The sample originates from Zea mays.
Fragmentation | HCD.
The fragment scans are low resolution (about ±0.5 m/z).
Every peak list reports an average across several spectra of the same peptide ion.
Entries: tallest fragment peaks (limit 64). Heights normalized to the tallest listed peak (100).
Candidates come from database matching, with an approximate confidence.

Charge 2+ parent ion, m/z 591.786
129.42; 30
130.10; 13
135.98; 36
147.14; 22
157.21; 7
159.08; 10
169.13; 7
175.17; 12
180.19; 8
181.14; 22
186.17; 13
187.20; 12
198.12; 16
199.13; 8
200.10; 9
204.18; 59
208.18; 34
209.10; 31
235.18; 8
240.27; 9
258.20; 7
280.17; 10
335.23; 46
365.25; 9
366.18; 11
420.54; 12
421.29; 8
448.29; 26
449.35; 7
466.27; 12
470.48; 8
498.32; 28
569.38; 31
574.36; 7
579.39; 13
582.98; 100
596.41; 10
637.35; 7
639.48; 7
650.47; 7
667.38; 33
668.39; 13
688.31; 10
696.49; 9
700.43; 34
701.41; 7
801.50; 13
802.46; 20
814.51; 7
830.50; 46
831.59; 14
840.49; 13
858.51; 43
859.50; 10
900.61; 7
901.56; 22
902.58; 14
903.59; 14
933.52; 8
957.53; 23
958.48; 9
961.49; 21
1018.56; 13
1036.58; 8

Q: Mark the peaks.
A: 130.10: y1-NH3 | 135.98: imm Y | 147.14: y1 | 186.17: y2-H2O | 198.12: a2 | 204.18: y2 | 208.18: b2-H2O | 335.23: y3 | 365.25: b4-NH3 | 466.27: b5-NH3 | 498.32: y4 | 569.38: y5 | 582.98: precursor-H2O²⁺ | 596.41: b6-H2O | 667.38: b7-H2O | 700.43: y6 | 701.41: y6 isotope | 801.50: y7 | 830.50: b8-H2O | 831.59: b8-H2O isotope | 840.49: y8-H2O | 858.51: y8 | 859.50: y8 isotope | 957.53: y9 | 958.48: y9 isotope | 961.49: b9-H2O | 1018.56: b10-H2O

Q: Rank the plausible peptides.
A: QPVGTMAYMGK (confidence 0.99)

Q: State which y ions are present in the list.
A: y1, y2, y3, y4, y5, y6, y7, y8 and y9.

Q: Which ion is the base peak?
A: The ion at m/z 582.98 is precursor-H2O²⁺, corresponding to the whole peptide after loss of water.

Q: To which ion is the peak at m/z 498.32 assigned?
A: Peak at m/z 498.32, assigned y4: the last 4 residues (YMGK), charge 1+.